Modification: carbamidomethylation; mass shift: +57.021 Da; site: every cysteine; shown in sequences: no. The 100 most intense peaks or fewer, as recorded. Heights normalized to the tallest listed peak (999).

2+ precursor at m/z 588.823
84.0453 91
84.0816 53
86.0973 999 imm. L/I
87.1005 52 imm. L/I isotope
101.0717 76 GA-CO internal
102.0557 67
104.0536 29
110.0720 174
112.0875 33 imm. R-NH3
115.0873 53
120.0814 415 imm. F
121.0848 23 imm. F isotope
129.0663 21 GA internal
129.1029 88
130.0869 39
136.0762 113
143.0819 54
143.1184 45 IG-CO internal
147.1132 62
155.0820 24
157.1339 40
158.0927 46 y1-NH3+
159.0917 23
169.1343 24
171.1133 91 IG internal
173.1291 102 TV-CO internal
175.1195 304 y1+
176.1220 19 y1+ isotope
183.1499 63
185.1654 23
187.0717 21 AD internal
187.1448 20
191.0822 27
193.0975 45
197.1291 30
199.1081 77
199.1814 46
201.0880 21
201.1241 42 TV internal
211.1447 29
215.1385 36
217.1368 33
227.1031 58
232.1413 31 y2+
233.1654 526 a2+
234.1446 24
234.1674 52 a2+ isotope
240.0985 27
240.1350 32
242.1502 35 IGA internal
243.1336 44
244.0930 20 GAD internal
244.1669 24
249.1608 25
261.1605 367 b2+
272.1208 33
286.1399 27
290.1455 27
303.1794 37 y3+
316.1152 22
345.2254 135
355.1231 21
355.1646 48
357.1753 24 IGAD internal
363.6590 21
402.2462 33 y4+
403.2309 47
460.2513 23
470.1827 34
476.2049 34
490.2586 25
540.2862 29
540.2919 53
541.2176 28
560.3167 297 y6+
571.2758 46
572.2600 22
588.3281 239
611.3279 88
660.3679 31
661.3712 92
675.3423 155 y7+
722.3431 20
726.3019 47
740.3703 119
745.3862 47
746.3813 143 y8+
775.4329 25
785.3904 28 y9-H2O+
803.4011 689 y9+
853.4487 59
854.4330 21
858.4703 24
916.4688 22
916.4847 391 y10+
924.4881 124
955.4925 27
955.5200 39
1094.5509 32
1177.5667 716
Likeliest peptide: FLIGADGTVAGR
P(correct): 99%
Other possibilities: none close
Bond coverage: 9 of 11
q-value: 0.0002
Protein match: Glutathione peroxidase (gpx1, A0ABY3ZBB2)
Protein positions: 129-140
Organism: Streptomyces rimosus
Neutral mass: 1175.631 Da
Residues whose order the peaks leave open: F1-L2, G7-T8

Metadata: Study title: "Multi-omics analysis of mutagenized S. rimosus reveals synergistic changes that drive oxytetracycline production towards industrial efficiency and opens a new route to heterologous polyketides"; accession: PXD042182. organism=Streptomyces rimosus subsp. rimosus. Sample details: material: cells. Proteolysis: trypsin. Recorded on Q Exactive HF. These are deconvoluted peaks, so an ion of higher charge, the precursor included, can appear at its 1+ m/z.